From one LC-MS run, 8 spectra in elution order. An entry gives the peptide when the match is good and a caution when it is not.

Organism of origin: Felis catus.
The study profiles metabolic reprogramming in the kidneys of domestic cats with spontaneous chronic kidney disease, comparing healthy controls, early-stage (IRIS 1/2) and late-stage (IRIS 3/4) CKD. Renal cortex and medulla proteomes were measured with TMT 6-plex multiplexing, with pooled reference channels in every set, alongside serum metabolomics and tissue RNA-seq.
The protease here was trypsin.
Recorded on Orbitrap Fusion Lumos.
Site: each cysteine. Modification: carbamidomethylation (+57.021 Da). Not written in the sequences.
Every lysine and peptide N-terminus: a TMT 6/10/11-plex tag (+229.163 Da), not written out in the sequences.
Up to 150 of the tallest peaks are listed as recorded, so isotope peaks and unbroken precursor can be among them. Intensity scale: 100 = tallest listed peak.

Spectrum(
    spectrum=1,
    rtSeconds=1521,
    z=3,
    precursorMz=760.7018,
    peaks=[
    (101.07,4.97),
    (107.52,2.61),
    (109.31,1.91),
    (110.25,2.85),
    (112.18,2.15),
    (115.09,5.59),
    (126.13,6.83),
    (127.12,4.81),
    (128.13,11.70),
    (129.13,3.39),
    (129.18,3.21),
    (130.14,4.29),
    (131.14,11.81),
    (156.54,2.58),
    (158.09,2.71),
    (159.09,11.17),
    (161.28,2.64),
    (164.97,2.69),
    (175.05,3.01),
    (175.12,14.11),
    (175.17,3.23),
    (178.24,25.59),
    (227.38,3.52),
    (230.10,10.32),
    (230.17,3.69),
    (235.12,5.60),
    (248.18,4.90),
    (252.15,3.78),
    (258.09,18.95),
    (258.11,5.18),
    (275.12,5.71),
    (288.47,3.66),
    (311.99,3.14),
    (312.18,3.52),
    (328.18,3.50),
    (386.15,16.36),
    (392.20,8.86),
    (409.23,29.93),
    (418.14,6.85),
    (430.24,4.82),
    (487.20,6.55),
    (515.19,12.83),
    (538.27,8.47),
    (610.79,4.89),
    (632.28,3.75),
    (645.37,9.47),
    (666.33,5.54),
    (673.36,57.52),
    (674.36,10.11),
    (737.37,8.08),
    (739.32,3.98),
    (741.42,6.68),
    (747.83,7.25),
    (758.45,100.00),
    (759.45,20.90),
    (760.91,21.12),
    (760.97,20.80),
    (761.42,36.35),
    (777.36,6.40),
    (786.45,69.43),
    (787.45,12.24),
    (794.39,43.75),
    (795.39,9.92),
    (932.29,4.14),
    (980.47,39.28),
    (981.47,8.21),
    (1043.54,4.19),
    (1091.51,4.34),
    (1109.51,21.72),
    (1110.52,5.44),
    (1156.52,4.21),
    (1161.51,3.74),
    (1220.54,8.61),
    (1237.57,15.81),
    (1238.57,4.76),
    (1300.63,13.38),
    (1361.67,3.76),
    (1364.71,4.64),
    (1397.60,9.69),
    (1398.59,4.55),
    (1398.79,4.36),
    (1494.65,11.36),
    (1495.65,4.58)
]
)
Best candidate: not identified

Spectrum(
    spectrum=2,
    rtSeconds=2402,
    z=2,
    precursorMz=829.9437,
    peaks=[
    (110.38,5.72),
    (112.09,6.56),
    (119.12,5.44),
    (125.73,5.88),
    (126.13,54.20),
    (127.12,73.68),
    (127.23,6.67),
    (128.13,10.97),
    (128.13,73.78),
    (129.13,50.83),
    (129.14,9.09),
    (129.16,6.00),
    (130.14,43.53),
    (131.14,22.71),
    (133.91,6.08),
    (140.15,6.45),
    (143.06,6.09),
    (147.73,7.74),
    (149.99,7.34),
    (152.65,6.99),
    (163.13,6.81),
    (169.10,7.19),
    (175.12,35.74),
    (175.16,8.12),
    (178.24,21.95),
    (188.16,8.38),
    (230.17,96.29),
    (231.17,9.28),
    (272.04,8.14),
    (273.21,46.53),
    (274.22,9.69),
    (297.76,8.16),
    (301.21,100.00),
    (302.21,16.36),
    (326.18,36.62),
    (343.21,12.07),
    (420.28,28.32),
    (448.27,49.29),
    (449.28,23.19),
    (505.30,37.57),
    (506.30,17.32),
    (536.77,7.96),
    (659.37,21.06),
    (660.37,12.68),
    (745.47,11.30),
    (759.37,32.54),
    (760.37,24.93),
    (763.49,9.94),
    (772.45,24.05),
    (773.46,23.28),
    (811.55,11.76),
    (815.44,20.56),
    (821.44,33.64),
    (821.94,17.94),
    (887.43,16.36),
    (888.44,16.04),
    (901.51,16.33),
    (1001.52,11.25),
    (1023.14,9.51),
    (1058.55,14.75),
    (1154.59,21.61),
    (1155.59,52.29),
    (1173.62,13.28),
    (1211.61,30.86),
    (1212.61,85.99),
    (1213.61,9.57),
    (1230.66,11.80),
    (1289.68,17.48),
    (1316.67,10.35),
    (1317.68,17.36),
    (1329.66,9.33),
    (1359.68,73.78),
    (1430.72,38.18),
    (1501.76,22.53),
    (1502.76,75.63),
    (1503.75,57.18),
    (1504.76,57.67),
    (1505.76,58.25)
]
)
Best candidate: AFGPGLQGGSAGSPAR
How sure: high, 99%
Competing matches: none in contention
Order not fixed by the main ion series: P4-G5, G8-S13, P14-A15
Assigned peaks: b1 at 301.21, intact tag at 230.17, b12-NH3 at 1212.61, reporter at 128.13, reporter at 127.12, reporter at 126.13, b11-NH3 at 1155.59, reporter at 129.13, b2 at 448.27, a1 at 273.21, reporter at 130.14, b3 at 505.30, y3-NH3 at 326.18, y1 at 175.12, y9 at 759.37, y14 at 1211.61, a2 at 420.28, y9 13C at 760.37, b6 at 772.45, b6 13C at 773.46, b2 13C at 449.28, reporter at 131.14, y13 at 1154.59, b5 at 659.37, b3 13C at 506.30, b1 13C at 302.21, y10 at 887.43, y10 13C at 888.44, b5 13C at 660.37, y3 at 343.21, reporter at 128.13, b13 at 1316.67, a1 13C at 274.22, b12-NH3 13C at 1213.61, intact tag 13C at 231.17, reporter at 129.14, internal PA at 169.10, Imm-R-NH3 at 112.09

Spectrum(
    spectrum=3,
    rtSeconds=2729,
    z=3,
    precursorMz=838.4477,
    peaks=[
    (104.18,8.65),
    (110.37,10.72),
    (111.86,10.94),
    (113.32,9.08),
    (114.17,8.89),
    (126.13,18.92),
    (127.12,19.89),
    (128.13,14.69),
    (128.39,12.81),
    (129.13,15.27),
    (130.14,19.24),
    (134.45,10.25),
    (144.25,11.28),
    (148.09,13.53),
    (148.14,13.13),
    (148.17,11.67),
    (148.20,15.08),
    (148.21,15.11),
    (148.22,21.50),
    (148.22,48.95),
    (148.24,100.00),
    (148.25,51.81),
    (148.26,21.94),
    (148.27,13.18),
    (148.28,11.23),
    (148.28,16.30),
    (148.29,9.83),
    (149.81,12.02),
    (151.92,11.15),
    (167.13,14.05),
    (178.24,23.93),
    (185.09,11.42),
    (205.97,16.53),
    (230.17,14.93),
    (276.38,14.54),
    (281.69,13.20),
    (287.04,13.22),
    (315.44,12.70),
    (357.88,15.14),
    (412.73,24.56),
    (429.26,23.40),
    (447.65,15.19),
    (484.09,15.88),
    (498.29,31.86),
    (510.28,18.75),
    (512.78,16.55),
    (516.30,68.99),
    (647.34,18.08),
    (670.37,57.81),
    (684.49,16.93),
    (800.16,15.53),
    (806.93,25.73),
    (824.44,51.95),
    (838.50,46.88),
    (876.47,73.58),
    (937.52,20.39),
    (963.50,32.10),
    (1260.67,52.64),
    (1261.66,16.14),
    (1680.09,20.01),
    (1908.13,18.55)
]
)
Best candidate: GAASPGPGLSAASPSLSPAPTPTHR
How sure: fairly high, 90%
Competing matches: none in contention
Order not fixed by the main ion series: G1-A3, P5-G6, P7-G8, S10-S13, P14-L16, P18-T21, P22-R25
Assigned peaks: y8 at 876.47, b4 at 516.30, b6 at 670.37, y12 at 1260.67, b8 at 824.44, y9 at 963.50, b4-H2O at 498.29, b3 at 429.26, b9 at 937.52, reporter at 127.12, reporter at 130.14, reporter at 126.13, y4 at 510.28, y12 13C at 1261.66, reporter at 129.13, intact tag at 230.17, reporter at 128.13

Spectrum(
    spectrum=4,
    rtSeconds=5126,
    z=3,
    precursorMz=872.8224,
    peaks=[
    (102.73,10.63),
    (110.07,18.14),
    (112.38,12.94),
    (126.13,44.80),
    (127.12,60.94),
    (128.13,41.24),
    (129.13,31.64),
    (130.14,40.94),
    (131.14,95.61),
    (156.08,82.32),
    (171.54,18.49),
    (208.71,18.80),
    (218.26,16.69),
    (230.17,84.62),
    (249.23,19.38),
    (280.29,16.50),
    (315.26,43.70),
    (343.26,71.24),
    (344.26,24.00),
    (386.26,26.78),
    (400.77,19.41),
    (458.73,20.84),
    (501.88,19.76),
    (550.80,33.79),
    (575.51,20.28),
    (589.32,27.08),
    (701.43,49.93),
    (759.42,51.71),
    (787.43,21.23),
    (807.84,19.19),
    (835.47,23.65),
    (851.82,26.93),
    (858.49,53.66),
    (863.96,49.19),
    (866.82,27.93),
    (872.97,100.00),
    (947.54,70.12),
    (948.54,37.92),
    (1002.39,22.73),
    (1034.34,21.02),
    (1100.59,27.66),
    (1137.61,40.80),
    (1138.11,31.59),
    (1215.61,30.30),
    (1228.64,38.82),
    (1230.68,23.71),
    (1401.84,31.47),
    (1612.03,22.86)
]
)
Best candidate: LPSMEEAEVPKPQTSASK
How sure: low, 60%
Competing matches: none in contention
Assigned peaks: reporter at 131.14, intact tag at 230.17, b1 at 343.26, y7 at 947.54, reporter at 127.12, a5 at 759.42, y9(2+) at 701.43, reporter at 126.13, a1 at 315.26, reporter at 128.13, reporter at 130.14, y17(2+) at 1137.61, y7 13C at 948.54, reporter at 129.13, y17(2+) 13C at 1138.11, y9 at 1401.84, b9 at 1215.61, precursor-H2O(3+) at 866.82, b1 13C at 344.26, b11(2+) at 835.47, b5 at 787.43

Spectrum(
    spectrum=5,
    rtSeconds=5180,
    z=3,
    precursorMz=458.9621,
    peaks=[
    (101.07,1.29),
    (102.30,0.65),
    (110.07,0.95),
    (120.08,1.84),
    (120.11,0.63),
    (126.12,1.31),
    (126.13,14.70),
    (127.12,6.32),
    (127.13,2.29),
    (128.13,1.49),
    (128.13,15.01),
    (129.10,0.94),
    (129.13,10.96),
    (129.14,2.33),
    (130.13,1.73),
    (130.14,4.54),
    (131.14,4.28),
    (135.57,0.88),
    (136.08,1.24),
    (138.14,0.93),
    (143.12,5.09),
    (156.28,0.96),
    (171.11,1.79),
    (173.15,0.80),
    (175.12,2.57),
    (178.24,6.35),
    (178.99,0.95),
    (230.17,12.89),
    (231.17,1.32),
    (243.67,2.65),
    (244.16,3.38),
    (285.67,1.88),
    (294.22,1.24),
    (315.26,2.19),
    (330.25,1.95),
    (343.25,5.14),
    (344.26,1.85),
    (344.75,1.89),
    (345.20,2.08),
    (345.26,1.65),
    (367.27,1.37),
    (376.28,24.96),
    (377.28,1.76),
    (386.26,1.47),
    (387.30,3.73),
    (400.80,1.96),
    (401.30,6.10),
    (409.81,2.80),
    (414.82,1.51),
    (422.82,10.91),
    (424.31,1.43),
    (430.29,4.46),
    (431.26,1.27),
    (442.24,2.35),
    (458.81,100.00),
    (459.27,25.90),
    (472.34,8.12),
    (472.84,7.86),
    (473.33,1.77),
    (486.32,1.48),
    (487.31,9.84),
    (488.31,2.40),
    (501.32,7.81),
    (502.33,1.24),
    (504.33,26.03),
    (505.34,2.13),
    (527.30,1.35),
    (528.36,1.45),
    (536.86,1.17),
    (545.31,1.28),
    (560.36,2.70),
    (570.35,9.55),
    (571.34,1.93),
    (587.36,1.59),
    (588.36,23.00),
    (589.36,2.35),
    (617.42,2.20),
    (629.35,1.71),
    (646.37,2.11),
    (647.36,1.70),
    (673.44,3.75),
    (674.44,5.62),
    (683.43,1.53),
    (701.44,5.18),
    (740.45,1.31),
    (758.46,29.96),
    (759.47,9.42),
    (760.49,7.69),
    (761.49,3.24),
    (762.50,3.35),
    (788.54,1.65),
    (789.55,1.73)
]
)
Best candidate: ISASLGLQK
How sure: high, 99%
Competing matches: none in contention
Order not fixed by the main ion series: none
Assigned peaks: b6 at 758.46, y2 at 504.33, y1 at 376.28, b4 at 588.36, reporter at 128.13, reporter at 126.13, intact tag at 230.17, reporter at 129.13, y2-NH3 at 487.31, b4-H2O at 570.35, b3 at 501.32, reporter at 127.12, y4 at 674.44, b5 at 701.44, b1 at 343.25, internal LG-CO at 143.12, reporter at 130.14, b2 at 430.29, reporter at 131.14, a5 at 673.44, y2-NH3(2+) at 244.16, a4 at 560.36, y2-NH3 13C at 488.31, b4 13C at 589.36, reporter at 129.14, reporter at 127.13, y3 at 617.42, a1 at 315.26, y2 13C at 505.34, b4-H2O 13C at 571.34, b1 13C at 344.26, internal LG at 171.11, a3 at 473.33, y1 13C at 377.28, reporter at 130.13, b5-H2O at 683.43, reporter at 128.13, y2-H2O at 486.32, intact tag 13C at 231.17, reporter at 126.12, b6-H2O at 740.45, Imm-Q at 101.07, b3 13C at 502.33

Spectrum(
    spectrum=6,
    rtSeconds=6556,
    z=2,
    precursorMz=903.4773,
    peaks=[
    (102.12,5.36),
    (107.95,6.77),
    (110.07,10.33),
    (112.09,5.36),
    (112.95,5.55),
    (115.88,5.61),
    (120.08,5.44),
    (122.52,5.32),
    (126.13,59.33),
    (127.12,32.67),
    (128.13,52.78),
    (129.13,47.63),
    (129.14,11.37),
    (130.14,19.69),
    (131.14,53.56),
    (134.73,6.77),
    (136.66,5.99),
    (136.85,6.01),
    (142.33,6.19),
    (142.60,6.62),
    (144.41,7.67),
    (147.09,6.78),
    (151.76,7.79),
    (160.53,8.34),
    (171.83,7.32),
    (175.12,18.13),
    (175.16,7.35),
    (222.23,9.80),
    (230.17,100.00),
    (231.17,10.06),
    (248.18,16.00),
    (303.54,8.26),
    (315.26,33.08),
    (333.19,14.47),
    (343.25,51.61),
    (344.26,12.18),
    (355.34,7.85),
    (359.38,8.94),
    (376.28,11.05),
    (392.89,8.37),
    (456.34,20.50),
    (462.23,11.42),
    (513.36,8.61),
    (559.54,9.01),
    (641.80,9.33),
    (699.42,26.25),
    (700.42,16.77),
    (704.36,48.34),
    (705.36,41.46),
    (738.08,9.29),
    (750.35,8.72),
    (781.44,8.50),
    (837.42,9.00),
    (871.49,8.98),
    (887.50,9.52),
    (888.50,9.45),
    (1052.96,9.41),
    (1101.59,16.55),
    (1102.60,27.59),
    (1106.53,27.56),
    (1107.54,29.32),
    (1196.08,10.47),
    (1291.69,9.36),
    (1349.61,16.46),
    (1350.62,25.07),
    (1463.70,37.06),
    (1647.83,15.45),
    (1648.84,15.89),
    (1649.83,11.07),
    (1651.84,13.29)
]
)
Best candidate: no peptide assigned
Some peaks fit a peptide that may have been co-isolated: ILGADTSVDLEETGR, charge 2, m/z 902.98; its peaks: y1 at 175.12, y3 at 333.19, b2 at 456.34, y4 at 462.23, b3 at 513.36, b5 at 699.42, y6 at 704.36, b7 at 887.50, b9 at 1101.59, y10 at 1106.53, y13 at 1349.61

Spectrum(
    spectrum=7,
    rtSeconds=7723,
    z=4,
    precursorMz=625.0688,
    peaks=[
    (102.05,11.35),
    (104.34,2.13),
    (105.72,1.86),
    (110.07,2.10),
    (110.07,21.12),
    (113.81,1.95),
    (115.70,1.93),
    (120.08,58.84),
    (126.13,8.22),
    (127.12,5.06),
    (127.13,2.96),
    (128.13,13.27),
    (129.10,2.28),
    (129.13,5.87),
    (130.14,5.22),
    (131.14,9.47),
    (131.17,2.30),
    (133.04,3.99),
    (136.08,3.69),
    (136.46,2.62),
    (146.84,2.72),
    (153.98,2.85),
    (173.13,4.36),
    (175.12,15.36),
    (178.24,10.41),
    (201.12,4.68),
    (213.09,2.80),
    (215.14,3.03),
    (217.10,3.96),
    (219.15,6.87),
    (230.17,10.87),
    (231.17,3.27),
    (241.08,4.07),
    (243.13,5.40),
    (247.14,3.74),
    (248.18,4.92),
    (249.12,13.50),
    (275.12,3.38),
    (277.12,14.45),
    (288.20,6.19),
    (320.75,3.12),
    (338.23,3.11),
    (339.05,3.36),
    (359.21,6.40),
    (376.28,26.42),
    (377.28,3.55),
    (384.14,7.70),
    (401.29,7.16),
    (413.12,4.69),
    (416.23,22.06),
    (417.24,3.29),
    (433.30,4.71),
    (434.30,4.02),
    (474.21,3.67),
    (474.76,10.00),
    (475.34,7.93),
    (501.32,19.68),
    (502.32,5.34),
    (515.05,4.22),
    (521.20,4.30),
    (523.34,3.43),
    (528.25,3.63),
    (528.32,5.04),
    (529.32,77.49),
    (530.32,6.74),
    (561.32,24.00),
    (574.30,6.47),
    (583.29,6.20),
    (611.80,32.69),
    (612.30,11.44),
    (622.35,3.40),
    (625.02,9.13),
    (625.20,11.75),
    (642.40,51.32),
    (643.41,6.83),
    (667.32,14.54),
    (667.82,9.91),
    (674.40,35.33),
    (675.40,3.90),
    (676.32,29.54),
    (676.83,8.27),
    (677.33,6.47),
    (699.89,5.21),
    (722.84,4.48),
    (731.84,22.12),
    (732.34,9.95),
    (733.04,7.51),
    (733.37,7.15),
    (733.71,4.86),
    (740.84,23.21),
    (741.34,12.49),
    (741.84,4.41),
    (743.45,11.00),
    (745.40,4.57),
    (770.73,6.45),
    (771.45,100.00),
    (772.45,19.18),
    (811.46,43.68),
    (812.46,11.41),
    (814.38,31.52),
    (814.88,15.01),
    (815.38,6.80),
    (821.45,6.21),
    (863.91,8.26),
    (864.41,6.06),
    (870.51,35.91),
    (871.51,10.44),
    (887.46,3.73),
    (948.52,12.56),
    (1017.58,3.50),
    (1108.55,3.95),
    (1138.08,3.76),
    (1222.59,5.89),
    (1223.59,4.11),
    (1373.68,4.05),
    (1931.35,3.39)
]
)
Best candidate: no confident match

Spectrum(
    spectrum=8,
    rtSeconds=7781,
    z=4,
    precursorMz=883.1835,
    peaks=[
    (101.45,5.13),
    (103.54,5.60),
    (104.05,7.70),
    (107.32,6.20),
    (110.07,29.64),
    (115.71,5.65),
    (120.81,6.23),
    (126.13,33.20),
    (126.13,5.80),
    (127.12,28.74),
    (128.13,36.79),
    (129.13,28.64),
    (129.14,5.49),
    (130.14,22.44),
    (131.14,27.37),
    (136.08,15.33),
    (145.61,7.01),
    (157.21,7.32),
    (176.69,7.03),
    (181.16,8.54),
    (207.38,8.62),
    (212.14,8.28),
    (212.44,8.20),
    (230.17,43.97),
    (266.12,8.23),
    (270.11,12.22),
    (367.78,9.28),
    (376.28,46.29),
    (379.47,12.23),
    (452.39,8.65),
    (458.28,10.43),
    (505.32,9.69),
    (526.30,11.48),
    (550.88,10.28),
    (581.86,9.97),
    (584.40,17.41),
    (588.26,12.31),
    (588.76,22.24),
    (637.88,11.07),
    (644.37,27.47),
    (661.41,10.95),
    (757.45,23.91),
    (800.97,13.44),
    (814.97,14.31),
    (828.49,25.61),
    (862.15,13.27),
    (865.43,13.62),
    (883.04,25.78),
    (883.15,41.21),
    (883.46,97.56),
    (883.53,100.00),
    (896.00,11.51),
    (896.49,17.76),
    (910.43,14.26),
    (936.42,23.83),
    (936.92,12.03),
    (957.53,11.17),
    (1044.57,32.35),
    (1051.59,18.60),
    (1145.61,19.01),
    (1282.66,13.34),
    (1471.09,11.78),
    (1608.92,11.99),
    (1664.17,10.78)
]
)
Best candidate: AVLASM(ox)DNENMHTPDIGGQGTTSEAIQDIIR
How sure: medium, 70%
Competing matches: AVLASMDNENM(ox)HTPDIGGQGTTSEAIQDIIR [very low, 20%]
Same sequence; the site is what is uncertain.
Assigned peaks for the first candidate: intact tag at 230.17, reporter at 128.13, reporter at 126.13, y9 at 1044.57, Imm-H at 110.07, reporter at 127.12, reporter at 129.13, y5 at 644.37, reporter at 131.14, y7 at 828.49, y6 at 757.45, b15(2+) at 936.42, reporter at 130.14, y10 at 1145.61, b4 at 584.40, b15(2+) 13C at 936.92, y8 at 957.53, Imm-M at 104.05, reporter at 126.13, reporter at 129.14